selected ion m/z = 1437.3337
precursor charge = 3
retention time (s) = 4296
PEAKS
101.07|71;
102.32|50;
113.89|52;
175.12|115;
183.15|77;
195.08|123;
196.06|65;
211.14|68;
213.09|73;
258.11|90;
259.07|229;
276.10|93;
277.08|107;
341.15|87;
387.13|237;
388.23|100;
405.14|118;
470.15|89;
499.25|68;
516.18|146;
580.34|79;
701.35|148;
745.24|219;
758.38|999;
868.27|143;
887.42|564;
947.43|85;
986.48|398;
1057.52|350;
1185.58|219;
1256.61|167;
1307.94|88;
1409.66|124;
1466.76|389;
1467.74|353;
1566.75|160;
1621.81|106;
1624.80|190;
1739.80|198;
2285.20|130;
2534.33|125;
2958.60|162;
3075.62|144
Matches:
#1 EM[Oxidation]QENDASMQNVVFDYLHATAFQGTPLAQAVEGPSENVR [90%]
Modified residues: oxidation on M2
Molecular formula: C184H281N51O65S2
Calculated monoisotopic mass: 4308.9692 Da
Intensity explained: 70%
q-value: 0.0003
What each peak is: 101.07 -> immonium Q, 175.12 -> y1, 183.15 -> int. PL-CO, 211.14 -> int. PL, 213.09 -> b2-CH4SO, 258.11 -> int. QE, 259.07 -> b2-H2O, 276.10 -> int. M[Oxidation]Q, 277.08 -> b2, 341.15 -> b3-CH4SO, 387.13 -> b3-H2O, 388.23 -> y3, 405.14 -> b3, 499.25 -> y4-H2O, 516.18 -> b4-H2O, 701.35 -> y6, 745.24 -> b6-H2O, 758.38 -> y7, 887.42 -> y8, 986.48 -> y9, 1057.52 -> y10, 1185.58 -> y11, 1256.61 -> y12, 1466.76 -> y14, 1624.80 -> y16

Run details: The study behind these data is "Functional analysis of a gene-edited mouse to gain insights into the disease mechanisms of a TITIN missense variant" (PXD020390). The analysed material came from Mus musculus. Experimental condition: material: heart. For digestion, trypsin was used. Spectra from Q Exactive.